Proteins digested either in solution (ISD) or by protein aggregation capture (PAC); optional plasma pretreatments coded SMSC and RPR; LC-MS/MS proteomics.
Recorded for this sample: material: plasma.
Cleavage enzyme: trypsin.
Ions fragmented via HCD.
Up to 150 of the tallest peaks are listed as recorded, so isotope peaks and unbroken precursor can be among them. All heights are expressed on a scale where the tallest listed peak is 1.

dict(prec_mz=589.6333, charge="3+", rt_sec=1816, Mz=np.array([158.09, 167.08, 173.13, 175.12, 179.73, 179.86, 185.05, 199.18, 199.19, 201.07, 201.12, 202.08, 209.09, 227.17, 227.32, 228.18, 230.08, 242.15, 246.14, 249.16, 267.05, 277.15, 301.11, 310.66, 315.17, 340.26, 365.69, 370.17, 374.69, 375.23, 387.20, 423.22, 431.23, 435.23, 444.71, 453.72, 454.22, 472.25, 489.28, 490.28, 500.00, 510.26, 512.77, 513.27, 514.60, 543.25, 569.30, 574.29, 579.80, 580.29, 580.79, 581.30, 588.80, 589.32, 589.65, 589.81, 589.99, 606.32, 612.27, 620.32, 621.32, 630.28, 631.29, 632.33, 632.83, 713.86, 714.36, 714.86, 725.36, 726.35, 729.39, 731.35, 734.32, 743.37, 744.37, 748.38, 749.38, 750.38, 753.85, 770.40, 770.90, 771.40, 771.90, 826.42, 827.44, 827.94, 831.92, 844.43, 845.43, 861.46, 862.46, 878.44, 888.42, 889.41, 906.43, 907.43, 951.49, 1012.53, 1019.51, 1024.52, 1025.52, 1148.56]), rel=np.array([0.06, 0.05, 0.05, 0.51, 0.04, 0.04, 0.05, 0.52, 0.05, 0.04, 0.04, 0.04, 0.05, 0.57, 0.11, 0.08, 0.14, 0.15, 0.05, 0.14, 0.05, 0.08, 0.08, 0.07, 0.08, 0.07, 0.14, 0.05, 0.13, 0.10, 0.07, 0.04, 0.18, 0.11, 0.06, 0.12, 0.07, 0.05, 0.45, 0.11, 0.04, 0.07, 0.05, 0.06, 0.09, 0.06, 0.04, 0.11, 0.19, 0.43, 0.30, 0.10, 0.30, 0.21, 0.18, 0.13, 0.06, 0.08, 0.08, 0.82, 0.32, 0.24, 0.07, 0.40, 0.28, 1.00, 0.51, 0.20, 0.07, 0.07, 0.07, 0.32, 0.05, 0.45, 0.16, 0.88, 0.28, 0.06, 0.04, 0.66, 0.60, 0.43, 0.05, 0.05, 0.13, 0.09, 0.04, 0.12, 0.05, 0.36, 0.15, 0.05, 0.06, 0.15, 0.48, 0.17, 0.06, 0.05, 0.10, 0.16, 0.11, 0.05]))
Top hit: DNAKNSLYLQMNSLR - 0.99
Modifications: none; Cleavages seen: 12 of 14; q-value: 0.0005
Annotation:
158.09: y1-NH3
173.13: internal-SL-CO
175.12: y1
201.12: internal-SL
202.08: a2
230.08: b2
242.15: internal-LQ
249.16: internal-LY-CO
277.15: internal-LY
301.11: b3
310.66: y5++
315.17: internal-NSL
365.69: y6-H2O++
374.69: y6++
375.23: y3
431.23: y7++
444.71: b8-H2O++
453.72: b8++
454.22: b8++ iso1
472.25: y4-NH3
489.28: y4
490.28: y4 iso1
510.26: b9++
512.77: y8++
513.27: y8++ iso1
543.25: b5
569.30: y9++
574.29: b10++
612.27: b6-H2O
620.32: y5
621.32: y5 iso1
630.28: b6
631.29: b6 iso1
725.36: b7-H2O
726.35: b7-NH3
731.35: y6-NH3
743.37: b7
744.37: b7 iso1
748.38: y6
749.38: y6 iso1
750.38: y6 iso2
826.42: y14++
844.43: y7-NH3
845.43: y7-NH3 iso1
861.46: y7
862.46: y7 iso1
878.44: a8
888.42: b8-H2O
889.41: b8-NH3
906.43: b8
907.43: b8 iso1
1019.51: b9
1024.52: y8
1025.52: y8 iso1